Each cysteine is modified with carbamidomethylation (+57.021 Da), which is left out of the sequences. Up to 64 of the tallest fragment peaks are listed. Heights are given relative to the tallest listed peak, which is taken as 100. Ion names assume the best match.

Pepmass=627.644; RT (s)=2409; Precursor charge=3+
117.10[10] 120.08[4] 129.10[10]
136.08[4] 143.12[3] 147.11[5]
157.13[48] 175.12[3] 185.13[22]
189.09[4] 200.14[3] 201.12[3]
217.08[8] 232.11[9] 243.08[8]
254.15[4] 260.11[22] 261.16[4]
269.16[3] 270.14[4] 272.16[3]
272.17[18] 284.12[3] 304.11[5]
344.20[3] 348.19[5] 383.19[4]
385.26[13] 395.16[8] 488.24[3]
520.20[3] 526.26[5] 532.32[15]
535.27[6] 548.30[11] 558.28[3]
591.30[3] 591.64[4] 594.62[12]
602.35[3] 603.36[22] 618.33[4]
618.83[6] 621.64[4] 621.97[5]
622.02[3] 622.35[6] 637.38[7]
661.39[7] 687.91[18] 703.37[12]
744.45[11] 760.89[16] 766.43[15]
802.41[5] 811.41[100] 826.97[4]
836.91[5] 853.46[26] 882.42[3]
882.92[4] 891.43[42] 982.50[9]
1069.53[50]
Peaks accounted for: y1-H2O 129.10, y1 147.11, a2 232.11, b2 260.11, y2 261.16, internal-TDS 304.11, y3 348.19, y5 548.30, y15(3+) 594.62, y10(2+) 602.35, p-H2O(3+) 621.64, p-NH3(3+) 621.97, y6 661.39, y12(2+) 703.37, y13(2+) 760.89, y14-H2O(2+) 802.41, y14(2+) 811.41, y15-H2O(2+) 882.42, y15-NH3(2+) 882.92, y15(2+) 891.43
Candidates:
#1 VCTDSDRWSLISLSNK: 99%
Chemical formula: C79H129N23O28S | Calculated mass: 1879.9098 Da | Bonds covered: 10 of 15 | Order taken from the database: S5-D6, R7-L10, S12-L13

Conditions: Recorded for this sample: run type: standard. Fragmentation type: HCD. These are synthetic peptides, not a digest.